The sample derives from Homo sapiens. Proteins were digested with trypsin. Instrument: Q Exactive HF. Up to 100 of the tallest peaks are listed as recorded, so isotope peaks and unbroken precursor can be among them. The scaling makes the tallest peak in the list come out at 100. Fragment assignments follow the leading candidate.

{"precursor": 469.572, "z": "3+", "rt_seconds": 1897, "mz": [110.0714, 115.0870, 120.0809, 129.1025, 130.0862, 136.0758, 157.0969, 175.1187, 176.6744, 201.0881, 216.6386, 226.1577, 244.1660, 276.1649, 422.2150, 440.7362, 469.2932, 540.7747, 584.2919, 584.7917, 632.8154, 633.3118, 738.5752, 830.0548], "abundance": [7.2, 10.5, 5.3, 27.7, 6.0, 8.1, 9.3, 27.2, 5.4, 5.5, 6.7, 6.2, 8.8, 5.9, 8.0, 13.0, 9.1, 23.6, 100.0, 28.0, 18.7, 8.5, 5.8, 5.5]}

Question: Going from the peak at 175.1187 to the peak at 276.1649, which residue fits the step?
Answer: The peaks are 101.0462 apart, matching threonine (T) with residue mass 101.0477.

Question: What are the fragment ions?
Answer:
* 175.1187 = y1 +R
* 276.1649 = y2 +T
* 216.6386 = y3++ +R
* 440.7362 = y7++
* 540.7747 = y9++ +AE
* 584.2919 = y10++ +S
* 632.8154 = y11++ +P
* 422.2150 = y11+++
* 115.0870 = a2
* 201.0881 = int(AE)
* 120.0809 = F immonium
* 584.7917 = y10++ isotope
* 633.3118 = y11++ isotope

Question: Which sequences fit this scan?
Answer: AAPSAEFSVDRTR, secure